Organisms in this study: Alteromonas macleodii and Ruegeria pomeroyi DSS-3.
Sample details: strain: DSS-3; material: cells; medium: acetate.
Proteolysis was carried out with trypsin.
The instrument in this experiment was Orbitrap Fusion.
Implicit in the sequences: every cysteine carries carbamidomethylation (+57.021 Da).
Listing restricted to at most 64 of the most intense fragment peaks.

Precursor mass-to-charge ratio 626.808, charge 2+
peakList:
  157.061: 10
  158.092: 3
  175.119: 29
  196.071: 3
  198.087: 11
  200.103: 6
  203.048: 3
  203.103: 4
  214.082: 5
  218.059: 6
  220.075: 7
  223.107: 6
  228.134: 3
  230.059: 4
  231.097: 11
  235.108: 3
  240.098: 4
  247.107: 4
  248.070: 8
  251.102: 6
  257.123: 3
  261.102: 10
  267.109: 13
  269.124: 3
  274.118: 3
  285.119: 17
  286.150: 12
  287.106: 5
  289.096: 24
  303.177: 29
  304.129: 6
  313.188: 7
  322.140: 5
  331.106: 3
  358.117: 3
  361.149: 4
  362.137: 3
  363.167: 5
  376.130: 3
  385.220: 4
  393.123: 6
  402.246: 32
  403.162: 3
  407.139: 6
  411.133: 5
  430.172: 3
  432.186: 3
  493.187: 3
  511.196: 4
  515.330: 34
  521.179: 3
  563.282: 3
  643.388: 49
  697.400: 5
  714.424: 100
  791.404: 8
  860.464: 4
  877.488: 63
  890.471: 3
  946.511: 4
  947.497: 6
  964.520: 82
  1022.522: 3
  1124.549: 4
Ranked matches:
#1 AGCSYAQLVQR | 99%
Elemental formula: C52H85N17O17S; Calculated monoisotopic mass: 1251.6030 Da; Share of listed intensity explained: 80%; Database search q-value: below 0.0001; Source protein: 4-hydroxy-3-methylbut-2-enyl diphosphate reductase (ispH, Q5LNJ7); Protein positions: 241-251; Taxon: Ruegeria pomeroyi; Precursor neutral mass: 1251.601 Da; Order not fixed by the main ion series: A1-G2
Ions assigned:
mz,ion
714.424,y6
964.520,y8
877.488,y7
643.388,y5
515.330,y4
402.246,y3
175.119,y1
303.177,y2
289.096,b3
286.150,y2-NH3
261.102,a3
248.070,internal-CS
220.075,internal-CS-CO
313.188,internal-AQL
200.103,internal-AQ
223.107,internal-SY-CO
251.102,internal-SY
304.129,internal-SYA-H2O
393.123,internal-CSY-H2O
218.059,internal-GC
947.497,y8-NH3
697.400,y6-NH3
411.133,internal-CSY
322.140,internal-SYA
363.167,internal-YAQ
1124.549,y9
860.464,y7-NH3
385.220,y3-NH3
230.059,internal-CS-H2O
946.511,y8-H2O
235.108,internal-YA
358.117,b4-H2O
376.130,b4
228.134,internal-VQ
521.179,b5-H2O
158.092,y1-NH3